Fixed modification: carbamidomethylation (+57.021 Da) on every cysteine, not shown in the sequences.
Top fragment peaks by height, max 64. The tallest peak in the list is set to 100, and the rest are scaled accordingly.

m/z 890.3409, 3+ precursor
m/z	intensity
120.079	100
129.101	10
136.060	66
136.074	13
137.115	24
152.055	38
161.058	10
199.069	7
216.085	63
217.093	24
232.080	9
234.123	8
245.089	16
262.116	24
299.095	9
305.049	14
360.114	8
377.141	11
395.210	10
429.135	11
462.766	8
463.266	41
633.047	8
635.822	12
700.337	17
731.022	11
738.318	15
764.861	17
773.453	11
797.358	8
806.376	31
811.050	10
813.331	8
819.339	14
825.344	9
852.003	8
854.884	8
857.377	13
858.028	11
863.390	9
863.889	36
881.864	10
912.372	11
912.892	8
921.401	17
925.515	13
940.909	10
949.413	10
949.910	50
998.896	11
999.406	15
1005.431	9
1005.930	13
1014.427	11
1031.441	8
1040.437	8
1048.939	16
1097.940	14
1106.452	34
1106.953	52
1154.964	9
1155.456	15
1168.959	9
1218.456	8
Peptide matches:
#1 FNDS[+79.9663]EGDDT[+79.9663]EETEDYR[+10.0083]QFR[+10.0083]K[+8.0142] (confidence 99%)
PTMs: phosphorylation on S4, phosphorylation on T9, a heavy SILAC label on R16, a heavy SILAC label on R19 and a heavy SILAC label on K20
Calculated mass: 2667.9998 Da
Explained intensity: 45%
Protein match: Bcl-2-associated transcription factor 1 (BCLAF1, Q9NYF8)
Residues: 394-413
Order taken from the database: F1-N2, S4-E5, G6-D7, D8-T9, T12-D14, Y15-K20
Marked peaks: imm F at 120.079 | imm Y at 136.074 | y1-H2O at 137.115 | a2 at 234.123 | b2-NH3 at 245.089 | b2 at 262.116 | b3-NH3 at 360.114 | b3 at 377.141 | y6^2+ at 463.266 | y9^2+ at 635.822 | y10^2+ at 700.337 | y11^2+ at 764.861 | y12-H3PO4^2+ at 806.376 | y13-H3PO4^2+ at 863.889 | y13^2+ at 912.892 | y14-H3PO4^2+ at 921.401 | y6 at 925.515 | y15-H3PO4^2+ at 949.910 | y15^2+ at 998.896 | y15^2+ isotope at 999.406 | y16-H3PO4^2+ at 1014.427 | y17-H3PO4^2+ at 1097.940 | y18-H3PO4^2+ at 1155.456

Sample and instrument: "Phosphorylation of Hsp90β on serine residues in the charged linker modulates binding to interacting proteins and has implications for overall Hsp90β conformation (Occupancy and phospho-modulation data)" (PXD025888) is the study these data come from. The biological source of the sample is Homo sapiens. Note that the instrument was Orbitrap Fusion.